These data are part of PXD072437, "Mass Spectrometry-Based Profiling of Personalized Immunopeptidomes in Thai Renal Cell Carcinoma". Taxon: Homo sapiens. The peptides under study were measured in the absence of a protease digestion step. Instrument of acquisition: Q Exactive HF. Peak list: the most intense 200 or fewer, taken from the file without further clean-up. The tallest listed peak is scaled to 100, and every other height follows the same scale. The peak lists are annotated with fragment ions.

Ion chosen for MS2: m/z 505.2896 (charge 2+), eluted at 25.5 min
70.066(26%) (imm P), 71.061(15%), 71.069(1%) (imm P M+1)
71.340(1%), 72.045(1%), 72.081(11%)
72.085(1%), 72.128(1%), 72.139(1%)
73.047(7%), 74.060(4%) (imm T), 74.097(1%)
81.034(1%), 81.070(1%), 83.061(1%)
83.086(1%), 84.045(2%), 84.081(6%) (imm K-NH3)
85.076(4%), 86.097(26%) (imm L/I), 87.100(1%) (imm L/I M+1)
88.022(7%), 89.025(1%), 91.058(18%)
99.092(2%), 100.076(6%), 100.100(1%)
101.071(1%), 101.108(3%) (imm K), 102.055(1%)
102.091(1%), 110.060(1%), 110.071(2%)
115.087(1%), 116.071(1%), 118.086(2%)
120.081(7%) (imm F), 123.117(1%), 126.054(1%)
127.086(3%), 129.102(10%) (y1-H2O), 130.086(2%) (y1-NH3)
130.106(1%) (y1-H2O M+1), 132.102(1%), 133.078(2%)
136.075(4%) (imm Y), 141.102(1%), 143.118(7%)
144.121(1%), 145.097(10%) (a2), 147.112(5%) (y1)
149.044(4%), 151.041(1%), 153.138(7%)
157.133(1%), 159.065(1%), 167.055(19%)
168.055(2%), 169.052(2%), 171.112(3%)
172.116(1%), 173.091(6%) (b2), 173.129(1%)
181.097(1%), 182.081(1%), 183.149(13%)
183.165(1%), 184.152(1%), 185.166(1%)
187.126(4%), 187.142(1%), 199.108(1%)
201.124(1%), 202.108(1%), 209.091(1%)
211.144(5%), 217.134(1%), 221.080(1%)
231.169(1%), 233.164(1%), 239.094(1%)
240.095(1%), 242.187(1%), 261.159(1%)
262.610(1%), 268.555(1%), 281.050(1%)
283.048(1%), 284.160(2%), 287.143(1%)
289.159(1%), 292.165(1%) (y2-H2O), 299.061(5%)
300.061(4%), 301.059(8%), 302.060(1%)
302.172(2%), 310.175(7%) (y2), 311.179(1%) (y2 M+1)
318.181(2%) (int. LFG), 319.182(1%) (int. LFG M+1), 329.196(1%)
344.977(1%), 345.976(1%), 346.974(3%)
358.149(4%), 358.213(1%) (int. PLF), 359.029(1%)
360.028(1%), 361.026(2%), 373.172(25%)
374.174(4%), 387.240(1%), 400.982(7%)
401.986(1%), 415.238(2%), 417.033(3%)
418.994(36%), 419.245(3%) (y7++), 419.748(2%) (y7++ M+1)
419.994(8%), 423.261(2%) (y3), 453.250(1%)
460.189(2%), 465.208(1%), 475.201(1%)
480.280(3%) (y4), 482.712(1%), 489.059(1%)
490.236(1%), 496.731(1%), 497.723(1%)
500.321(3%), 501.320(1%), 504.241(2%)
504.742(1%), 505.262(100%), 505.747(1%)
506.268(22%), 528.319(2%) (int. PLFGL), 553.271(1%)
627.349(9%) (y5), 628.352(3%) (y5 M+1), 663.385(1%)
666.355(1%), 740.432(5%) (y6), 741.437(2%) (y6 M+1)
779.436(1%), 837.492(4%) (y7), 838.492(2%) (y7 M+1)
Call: ATPLFGLYK 99%
Error: +0.2 ppm | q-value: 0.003 | Source protein: Serine/threonine-protein kinase SMG1 (SMG1, Q96Q15) | Position in protein: 2211-2219 | Protein's organism: Homo sapiens | Neutral mass: 1008.565 Da | Order taken from the database: A1-T2